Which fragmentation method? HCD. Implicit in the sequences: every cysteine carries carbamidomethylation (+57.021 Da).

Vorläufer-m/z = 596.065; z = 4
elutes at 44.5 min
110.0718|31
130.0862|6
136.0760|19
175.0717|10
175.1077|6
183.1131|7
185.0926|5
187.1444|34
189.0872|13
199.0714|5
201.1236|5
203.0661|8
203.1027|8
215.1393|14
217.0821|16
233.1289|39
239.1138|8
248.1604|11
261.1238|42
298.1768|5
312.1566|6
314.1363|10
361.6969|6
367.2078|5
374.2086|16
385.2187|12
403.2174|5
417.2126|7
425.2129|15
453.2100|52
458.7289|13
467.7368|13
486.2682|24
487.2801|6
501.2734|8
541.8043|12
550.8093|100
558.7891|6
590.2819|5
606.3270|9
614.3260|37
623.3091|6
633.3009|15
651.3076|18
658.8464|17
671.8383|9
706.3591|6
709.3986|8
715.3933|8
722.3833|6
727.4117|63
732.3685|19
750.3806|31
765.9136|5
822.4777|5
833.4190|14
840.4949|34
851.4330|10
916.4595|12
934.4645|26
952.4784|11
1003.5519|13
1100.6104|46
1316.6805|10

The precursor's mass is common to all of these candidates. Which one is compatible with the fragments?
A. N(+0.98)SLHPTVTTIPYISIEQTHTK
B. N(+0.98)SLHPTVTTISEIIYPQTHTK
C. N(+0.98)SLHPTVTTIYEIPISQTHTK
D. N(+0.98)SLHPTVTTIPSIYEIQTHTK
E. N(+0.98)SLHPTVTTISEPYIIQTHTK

E. Matching the b and y ions to the spectrum gives 14 for A, 16 for B, 14 for C, 15 for D and 19 for E.

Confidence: very strong, 99%
Peak assignments: 248.1604 -> y2, 385.2187 -> y3, 486.2682 -> y4, 614.3260 -> y5, 727.4117 -> y6, 840.4949 -> y7, 1003.5519 -> y8, 1100.6104 -> y9, 550.8093 -> y9(2+), 1316.6805 -> y11, 658.8464 -> y11(2+), 715.3933 -> y12(2+), 765.9136 -> y13(2+), 203.0661 -> b2, 453.2100 -> b4, 651.3076 -> b6, 750.3806 -> b7, 851.4330 -> b8, 952.4784 -> b9, 130.0862 -> y1-17, 367.2078 -> y3-18, 709.3986 -> y6-18, 822.4777 -> y7-18, 541.8043 -> y9-18(2+), 606.3270 -> y10-18(2+), 633.3009 -> b6-18, 732.3685 -> b7-18, 833.4190 -> b8-18, 417.2126 -> b8-18(2+), 934.4645 -> b9-18, 467.7368 -> b9-18(2+), 175.0717 -> a2, 425.2129 -> a4, 722.3833 -> a7, 175.1077 -> TT-28 internal, 183.1131 -> SL-18 internal, 185.0926 -> TT-18 internal, 187.1444 -> TI-28 internal, 189.0872 -> SE-28 internal, 199.0714 -> SE-18 internal, 201.1236 -> SL internal, 203.1027 -> TT internal, 215.1393 -> TI internal, 217.0821 -> SE internal, 233.1289 -> PY-28 internal, 239.1138 -> TH internal, 261.1238 -> PY internal, 298.1768 -> PTV internal, 314.1363 -> SEP internal, 374.2086 -> PYI internal, 403.2174 -> TVTT internal, 110.0718 -> imm. H, 136.0760 -> imm. Y